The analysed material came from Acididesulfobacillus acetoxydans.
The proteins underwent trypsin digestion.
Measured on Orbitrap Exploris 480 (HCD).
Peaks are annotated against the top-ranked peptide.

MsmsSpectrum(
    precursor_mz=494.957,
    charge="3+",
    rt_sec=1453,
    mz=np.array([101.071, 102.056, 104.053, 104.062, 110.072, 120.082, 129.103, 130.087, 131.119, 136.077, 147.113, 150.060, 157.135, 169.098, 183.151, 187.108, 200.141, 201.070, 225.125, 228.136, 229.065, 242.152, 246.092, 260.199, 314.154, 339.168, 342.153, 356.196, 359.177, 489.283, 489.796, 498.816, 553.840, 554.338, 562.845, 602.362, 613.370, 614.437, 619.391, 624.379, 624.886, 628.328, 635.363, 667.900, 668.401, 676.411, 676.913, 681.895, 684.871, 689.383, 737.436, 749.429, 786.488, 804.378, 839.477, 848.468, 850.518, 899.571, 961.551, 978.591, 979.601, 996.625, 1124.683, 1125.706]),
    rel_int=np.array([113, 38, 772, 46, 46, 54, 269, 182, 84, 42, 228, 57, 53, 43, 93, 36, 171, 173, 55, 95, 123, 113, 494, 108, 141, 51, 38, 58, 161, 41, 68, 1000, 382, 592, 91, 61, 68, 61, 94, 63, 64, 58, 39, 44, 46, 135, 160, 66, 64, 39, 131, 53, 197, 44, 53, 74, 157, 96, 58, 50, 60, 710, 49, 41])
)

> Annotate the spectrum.
147.113 (y1 +K), 260.199 (y2 +I), 614.437 (y5 +RVV), 786.488 (y7 +GD), 899.571 (y8 +L), 996.625 (y9 +P), 498.816 (y9 2+), 1124.683 (y10 +Q), 562.845 (y10 2+), 619.391 (y11 2+ +I), 676.411 (y12 2+ +N), 246.092 (b2 +MN), 359.177 (b3 +I), 129.103 (y1-H2O), 130.087 (y1-NH3), 979.601 (y9-NH3), 553.840 (y10-H2O 2+), 554.338 (y10-NH3 2+), 667.900 (y12-NH3 2+), 229.065 (b2-NH3), 342.153 (b3-NH3), 489.283 (parent-NH3 3+), 200.141 (int. NI-CO), 228.136 (int. NI), 242.152 (int. IQ), 356.196 (int. NIQ), 101.071 (imm Q), 104.053 (imm M), 668.401 (y12-NH3 2+ isotope), 676.913 (y12 2+ isotope)

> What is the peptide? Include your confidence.
MNIQPLGDRVVIK (high)